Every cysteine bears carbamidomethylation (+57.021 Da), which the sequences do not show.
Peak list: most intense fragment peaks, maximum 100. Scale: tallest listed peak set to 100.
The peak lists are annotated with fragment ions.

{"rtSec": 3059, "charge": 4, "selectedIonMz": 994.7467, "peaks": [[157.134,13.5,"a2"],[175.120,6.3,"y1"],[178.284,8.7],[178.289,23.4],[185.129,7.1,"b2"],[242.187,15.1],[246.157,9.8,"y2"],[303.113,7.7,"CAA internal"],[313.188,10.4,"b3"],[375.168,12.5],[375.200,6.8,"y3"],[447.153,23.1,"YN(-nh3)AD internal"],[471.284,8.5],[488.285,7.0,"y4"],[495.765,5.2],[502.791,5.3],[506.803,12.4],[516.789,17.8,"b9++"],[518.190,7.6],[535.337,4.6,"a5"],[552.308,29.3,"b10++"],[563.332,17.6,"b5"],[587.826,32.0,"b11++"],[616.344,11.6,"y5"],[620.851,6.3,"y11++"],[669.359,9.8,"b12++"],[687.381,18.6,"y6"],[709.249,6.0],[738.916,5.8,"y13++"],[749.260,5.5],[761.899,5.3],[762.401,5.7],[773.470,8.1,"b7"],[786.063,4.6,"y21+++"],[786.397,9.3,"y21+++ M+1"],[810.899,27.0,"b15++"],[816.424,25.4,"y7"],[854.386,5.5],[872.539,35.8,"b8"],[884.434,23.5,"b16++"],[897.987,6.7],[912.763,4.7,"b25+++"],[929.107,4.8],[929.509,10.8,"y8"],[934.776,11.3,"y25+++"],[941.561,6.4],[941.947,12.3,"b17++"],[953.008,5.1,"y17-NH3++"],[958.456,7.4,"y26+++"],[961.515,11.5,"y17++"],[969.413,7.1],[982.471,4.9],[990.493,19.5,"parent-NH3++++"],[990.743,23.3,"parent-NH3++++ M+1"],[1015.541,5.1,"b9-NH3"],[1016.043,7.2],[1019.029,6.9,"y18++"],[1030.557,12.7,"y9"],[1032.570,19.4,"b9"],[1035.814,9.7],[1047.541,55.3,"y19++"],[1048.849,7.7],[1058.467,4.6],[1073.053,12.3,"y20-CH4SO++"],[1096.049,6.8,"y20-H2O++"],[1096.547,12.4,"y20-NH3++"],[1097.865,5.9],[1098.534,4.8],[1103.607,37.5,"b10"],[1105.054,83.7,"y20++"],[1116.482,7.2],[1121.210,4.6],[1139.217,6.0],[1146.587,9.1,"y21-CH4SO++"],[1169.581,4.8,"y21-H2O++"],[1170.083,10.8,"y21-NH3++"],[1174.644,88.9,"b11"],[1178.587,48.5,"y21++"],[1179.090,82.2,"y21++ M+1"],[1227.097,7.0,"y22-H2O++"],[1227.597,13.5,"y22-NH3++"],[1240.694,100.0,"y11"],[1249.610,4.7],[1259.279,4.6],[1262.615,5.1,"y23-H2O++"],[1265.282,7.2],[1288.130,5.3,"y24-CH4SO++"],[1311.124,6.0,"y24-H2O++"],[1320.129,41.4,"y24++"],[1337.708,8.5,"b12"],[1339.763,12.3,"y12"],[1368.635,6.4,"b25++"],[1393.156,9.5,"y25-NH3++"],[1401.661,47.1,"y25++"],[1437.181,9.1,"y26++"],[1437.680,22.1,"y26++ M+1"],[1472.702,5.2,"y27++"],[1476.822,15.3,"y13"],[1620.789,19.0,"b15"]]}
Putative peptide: AIQLHPLVCAAYN(-nh3)ADFDGDQM(ox)AVHVPLTLEAQLEAR [40%]; else anything else [60%]

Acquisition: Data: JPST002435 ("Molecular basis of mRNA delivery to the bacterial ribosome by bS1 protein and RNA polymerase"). Derived from Escherichia coli. Sample conditions: fraction: peptide SEC fraction 5. enzyme=trypsin. These are HCD spectra acquired on Orbitrap Fusion Lumos.